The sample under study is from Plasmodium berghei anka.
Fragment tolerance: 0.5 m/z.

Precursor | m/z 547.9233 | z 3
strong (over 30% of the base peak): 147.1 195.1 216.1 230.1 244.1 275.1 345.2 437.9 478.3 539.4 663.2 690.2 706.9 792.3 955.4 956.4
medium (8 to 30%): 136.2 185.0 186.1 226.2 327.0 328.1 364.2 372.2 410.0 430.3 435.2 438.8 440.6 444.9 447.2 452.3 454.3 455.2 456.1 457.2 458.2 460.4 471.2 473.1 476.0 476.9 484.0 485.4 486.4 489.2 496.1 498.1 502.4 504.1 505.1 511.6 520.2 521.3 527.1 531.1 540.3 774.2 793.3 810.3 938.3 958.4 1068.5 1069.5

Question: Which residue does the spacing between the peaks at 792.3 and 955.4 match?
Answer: The step is 163.1; tyrosine (Y) has residue mass 163.1 and matches it.

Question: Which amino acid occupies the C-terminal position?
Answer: The residue is lysine (K).

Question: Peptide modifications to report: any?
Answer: Yes. The peptide carries the following: carbamidomethylation on C10.

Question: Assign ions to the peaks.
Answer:
y1 +K 147.1
y2 +K 275.1
y3^2+ +N 195.1
y5 +NC(cam) 663.2
y6 +E 792.3
y7 +Y 955.4
y7^2+ 478.3
y8 +I 1068.5
y10^3+ +NE 437.9
y11^2+ +T 706.9
b2 +TQ 230.1
y7-NH3 938.3
y6 M+1 793.3
y7 M+1 956.4
y8 M+1 1069.5

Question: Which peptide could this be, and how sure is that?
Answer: TQTNEIYENC(cam)NKK
Certainty: confident, 99%
Runners-up: none found

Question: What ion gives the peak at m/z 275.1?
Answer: That's y2 at m/z 275.1, in other words the last 2 residues (KK), charge 1+.

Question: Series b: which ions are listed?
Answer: b2.

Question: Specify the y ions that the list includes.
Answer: y1, y2, y3, y5, y6, y7, y8, y10 and y11.